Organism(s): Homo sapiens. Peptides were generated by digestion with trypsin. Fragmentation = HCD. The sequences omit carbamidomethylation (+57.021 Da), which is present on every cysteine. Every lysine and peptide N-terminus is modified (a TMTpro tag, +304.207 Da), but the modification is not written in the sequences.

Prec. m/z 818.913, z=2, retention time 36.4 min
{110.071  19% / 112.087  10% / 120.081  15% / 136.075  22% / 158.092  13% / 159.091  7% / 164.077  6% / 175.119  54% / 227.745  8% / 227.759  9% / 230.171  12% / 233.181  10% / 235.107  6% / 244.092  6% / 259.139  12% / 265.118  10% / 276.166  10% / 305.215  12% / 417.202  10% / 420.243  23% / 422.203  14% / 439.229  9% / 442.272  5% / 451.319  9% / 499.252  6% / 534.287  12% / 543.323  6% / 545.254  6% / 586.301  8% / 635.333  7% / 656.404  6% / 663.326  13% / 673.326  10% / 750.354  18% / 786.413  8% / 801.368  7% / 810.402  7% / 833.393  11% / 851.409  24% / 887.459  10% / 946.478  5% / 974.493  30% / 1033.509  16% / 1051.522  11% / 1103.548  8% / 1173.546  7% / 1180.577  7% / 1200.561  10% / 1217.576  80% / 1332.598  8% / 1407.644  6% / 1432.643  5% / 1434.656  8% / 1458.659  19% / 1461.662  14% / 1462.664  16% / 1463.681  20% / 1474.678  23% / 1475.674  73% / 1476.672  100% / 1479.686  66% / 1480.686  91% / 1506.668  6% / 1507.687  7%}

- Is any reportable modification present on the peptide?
  The answer is no.

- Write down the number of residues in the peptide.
  11 residues in total.

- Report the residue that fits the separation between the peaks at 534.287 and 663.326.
  The gap is 129.039, which matches glutamate (E), residue mass 129.043.

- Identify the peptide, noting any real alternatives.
  DNESTISFYTR
Certainty: 99%

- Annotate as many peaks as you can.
  112.087	Imm-R-NH3
120.081	Imm-F
136.075	Imm-Y
158.092	y_1-NH3+
175.119	y_1+
235.107	internal SF
244.092	internal NE
259.139	y_2-NH3+
265.118	internal YT
276.166	y_2+
305.215	whole tag
420.243	b_1+
422.203	y_3-NH3+
439.229	y_3+
534.287	b_2+
586.301	y_4+
635.333	a_3+
663.326	b_3+
673.326	y_5+
750.354	b_4+
786.413	y_6+
810.402	p-NH3++
833.393	b_5-H2O+
851.409	b_5+
887.459	y_7+
946.478	b_6-H2O+
974.493	y_8+
1033.509	b_7-H2O+
1051.522	b_7+
1103.548	y_9+
1180.577	b_8-H2O+
1200.561	y_10-NH3+
1217.576	y_10+

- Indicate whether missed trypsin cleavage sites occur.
  None present.

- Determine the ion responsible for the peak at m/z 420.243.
  That peak, m/z 420.243, is b_1+: the first residue (D), charge 1+.

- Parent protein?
  Mitogen-activated protein kinase kinase kinase 6 (MAP3K6, O95382), residues 743 to 753.

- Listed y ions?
  y1, y2, y3, y4, y5, y6, y7, y8, y9 and y10.